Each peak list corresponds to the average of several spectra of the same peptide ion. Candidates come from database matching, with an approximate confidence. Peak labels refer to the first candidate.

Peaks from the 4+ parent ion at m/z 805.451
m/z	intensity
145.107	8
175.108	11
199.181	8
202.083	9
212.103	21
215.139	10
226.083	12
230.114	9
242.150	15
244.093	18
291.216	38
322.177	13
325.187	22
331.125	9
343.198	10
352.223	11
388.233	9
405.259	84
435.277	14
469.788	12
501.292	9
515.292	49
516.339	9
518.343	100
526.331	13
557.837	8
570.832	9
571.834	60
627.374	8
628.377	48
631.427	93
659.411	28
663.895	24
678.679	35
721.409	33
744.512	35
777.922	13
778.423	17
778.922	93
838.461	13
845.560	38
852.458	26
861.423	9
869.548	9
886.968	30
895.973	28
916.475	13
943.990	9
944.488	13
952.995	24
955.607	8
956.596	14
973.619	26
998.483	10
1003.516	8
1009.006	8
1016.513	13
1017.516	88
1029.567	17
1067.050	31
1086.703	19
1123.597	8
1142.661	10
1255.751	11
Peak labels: y_1 = 291.216, y_2 = 405.259, y_3 = 518.343, y_4 = 631.427, y_5 = 744.512, y_6 = 845.560, y_7 = 973.619, y_8 = 1086.703, b_3 = 659.411, b_5 = 869.548, b_5++ = 435.277, b_6++ = 515.292, b_7 = 1142.661, b_7++ = 571.834, b_8 = 1255.751, b_8++ = 628.377, b_9++ = 663.895, b_10++ = 721.409, b_11++ = 778.922, b_12++ = 852.458, b_13++ = 895.973, b_14++ = 952.995, b_15++ = 1017.516, b_16++ = 1067.050, b_17++ = 1123.597, y_2-NH3 = 388.233, y_7-H2O = 955.607, y_7-NH3 = 956.596, b_13-H2O++ = 886.968, b_14-H2O++ = 943.990, b_14-NH3++ = 944.488, b_15-NH3++ = 1009.006, int. SN = 202.083, int. QT-H2O = 212.103, int. TL = 215.139, int. NE-H2O = 226.083, int. QT = 230.114, int. LQ = 242.150, int. NE = 244.093, int. LQT-H2O = 325.187, int. SNE = 331.125, int. LQT = 343.198, tag ion = 145.107
Putative peptide: [+144.1021]-NK[+144.1021]QPLC[+57.0215]IIADDFSNEVLQTLIINK[+144.1021] (99%)
PTMs: an iTRAQ 4-plex tag on the N-terminus, an iTRAQ 4-plex tag on K2, carbamidomethylation on C6 and an iTRAQ 4-plex tag on K24
Molecular formula: C135[13C]9H240N35[15N]3O42S
Theoretical neutral mass: 3217.7746 Da
Order not shown by the fragments: N1-Q3, P4-L5

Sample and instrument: This one is from Plasmodium falciparum. Frag. method: HCD.